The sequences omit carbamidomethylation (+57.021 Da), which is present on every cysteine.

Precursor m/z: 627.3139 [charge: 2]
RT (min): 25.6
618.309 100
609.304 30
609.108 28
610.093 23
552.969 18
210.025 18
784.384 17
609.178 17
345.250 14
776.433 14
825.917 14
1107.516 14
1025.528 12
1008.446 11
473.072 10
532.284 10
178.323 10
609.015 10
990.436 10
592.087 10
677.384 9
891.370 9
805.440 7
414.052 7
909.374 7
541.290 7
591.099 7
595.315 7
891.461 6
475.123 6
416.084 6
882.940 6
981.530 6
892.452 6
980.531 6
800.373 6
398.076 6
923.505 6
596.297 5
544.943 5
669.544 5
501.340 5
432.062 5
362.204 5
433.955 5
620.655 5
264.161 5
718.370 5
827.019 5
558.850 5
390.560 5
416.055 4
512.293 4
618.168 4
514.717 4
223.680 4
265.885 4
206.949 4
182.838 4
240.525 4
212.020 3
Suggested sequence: DGTGFM[+15.9949]QGVVVK - almost certain
Mods: oxidation on M6; Chemical formula: C54H88N14O18S; Bonds covered: 8 of 11; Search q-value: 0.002; Protein: Asparagine--tRNA ligase (asnS, P67571); Taxon: Staphylococcus aureus; Neutral mass: 1252.613 Da
Annotation:
y3+ 345.250
y5+ 501.340
y10-H2O++ 532.284
y10++ 541.290
precursor-CH4SO++ 595.315
precursor-H2O++ 618.309
y7+ 776.433
b9-H2O+ 891.370
b9+ 909.374
y8+ 923.505
y9+ 980.531
y9+ 13C 981.530
b10-H2O+ 990.436
b10+ 1008.446
b11+ 1107.516

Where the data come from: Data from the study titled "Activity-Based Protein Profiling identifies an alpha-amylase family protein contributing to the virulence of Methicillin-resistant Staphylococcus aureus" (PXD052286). The sample material stems from Staphylococcus aureus. Sample conditions: strain: USA300 JE2; material: cells; medium: tryptic soy agar with 100 mM MgCl2; time: 24 h growth; extract: streptavidin enrichment of probe-labelled proteins. Proteins were subjected to digestion with trypsin. Fragment spectra were generated by CID and measured on LTQ Orbitrap.